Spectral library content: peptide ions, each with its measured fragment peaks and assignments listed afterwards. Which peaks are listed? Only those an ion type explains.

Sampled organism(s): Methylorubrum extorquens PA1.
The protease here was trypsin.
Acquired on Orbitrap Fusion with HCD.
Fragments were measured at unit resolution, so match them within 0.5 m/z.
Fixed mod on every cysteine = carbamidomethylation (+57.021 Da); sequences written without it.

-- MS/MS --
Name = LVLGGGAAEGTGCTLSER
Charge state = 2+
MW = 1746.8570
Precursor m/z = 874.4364
      M/Z INTENSITY       Ion
    980.6       999       y9+
    213.2       806       b2+
   1180.6       684      y11+
    185.1       600       a2+
   1109.5       587      y10+
   1422.7       368      y15+
    768.6       348     y16++
    175.1       336       y1+
    981.5       324 y9+ isotope
    822.5       310       y7+
    590.8       292     y11++
    674.5       292 y14-H2O++
    504.2       291       y4+
   1365.6       289      y14+
    568.4       248       b7+
    540.4       245       a7+
    391.3       242       y3+
   1308.7       231      y13+
   1181.7       202 y11+ isotope
Conf.: secure

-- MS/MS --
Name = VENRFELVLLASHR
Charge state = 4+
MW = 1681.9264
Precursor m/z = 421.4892
      M/Z INTENSITY       Ion
    470.2       999       y4+
    583.4       702       y5+
    696.4       457       y6+
    471.2       397 y4+ isotope
    399.2       380       y3+
    888.5       369       b7+
    175.1       340       y1+
    201.1       300       a2+
    584.3       294 y5+ isotope
    156.8       187      y2++
    348.8       147      y6++
    312.1       141       y2+
    775.5       136       b6+
    381.1       113   y3-H2O+
    444.9       109      b7++
Conf.: secure